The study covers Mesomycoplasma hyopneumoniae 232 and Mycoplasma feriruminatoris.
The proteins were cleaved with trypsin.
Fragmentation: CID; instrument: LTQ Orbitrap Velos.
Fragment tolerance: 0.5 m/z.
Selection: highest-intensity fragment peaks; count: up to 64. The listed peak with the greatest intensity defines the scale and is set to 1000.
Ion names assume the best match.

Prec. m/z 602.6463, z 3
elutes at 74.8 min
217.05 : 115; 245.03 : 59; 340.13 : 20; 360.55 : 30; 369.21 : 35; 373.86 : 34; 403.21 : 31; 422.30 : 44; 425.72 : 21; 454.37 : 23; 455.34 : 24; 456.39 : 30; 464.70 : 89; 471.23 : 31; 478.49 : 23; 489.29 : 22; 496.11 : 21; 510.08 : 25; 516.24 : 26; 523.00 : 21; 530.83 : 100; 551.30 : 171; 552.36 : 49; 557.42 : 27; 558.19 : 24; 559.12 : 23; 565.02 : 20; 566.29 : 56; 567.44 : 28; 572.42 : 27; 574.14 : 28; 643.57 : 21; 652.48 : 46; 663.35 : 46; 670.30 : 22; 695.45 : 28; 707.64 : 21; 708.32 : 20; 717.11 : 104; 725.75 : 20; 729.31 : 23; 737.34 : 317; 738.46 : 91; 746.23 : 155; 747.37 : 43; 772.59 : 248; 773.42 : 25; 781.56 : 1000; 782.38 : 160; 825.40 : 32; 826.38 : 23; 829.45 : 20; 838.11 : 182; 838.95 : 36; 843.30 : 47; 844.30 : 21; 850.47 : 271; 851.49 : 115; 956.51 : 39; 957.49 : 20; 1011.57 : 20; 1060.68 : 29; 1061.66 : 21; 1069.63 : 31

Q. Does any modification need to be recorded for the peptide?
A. No, none.

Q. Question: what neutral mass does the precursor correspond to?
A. 1804.917 Da [(m/z − 1.00728) × 3].

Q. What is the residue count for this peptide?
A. Residue count: 15.

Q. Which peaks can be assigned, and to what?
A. 454.37 (y4); 551.30 (y5); 737.34 (y6); 850.47 (y7); 425.72 (y7 2+); 1060.68 (y9); 530.83 (y9 2+); 652.48 (y11 2+); 717.11 (y12 2+); 781.56 (y13 2+); 838.11 (y14 2+); 245.03 (b2); 746.23 (b6); 843.30 (b7); 956.51 (b8); 772.59 (y13-H2O 2+); 217.05 (a2); 552.36 (y5 isotope); 738.46 (y6 isotope); 747.37 (b6 isotope); 844.30 (b7 isotope); 851.49 (y7 isotope); 957.49 (b8 isotope); 1061.66 (y9 isotope)

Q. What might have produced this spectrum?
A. MIEEENPIIWPHVAK (0.99)